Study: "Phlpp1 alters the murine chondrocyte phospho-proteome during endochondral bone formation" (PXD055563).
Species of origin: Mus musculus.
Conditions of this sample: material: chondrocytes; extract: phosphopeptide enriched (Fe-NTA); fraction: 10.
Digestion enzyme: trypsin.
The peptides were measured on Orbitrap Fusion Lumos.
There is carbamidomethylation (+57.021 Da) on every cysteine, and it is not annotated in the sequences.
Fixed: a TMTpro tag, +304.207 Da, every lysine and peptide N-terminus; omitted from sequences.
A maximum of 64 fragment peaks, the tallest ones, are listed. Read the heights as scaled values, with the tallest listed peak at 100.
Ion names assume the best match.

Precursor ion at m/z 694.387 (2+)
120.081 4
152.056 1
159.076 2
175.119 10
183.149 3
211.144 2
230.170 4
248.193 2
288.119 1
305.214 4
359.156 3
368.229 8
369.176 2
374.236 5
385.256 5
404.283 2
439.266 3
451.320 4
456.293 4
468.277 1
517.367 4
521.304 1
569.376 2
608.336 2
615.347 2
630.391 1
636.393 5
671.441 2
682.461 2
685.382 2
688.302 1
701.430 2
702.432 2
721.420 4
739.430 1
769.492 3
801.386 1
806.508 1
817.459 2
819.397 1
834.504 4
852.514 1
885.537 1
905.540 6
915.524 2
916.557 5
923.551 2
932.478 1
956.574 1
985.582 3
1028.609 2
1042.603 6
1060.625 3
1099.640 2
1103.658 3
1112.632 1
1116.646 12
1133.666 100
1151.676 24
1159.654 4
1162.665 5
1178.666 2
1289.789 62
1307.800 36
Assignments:
  175.12 y1
  385.26 y3
  456.29 y4
  569.38 y5
  682.46 y6
  769.49 y7
  916.56 y8
  819.40 b4
  932.48 b5
  368.23 y3-NH3
  439.27 y4-NH3
  521.30 b2-H3PO4
  608.34 b3-H3PO4
  688.30 b3-H2O
  721.42 b4-H3PO4
  801.39 b4-H2O
  834.50 b5-H3PO4
  905.54 b6-H3PO4
  685.38 prec-H2O 2+
  120.08 imm. F
  305.21 cleaved tag
Hits:
1) S[Phospho]FSLLAPIR: very high
Modifications: phosphorylation on S1; Chemical formula: C55[13C]7H104N13[15N]2O18P; Calculated mass: 1386.7597 Da; Bond coverage: 7 of 8; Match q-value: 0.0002; Source protein: Phosphatidylinositol polyphosphate 5-phosphatase type IV (Inpp5e, Q9JII1); Location: 259-267; Order not fixed by the main ion series: P7-I8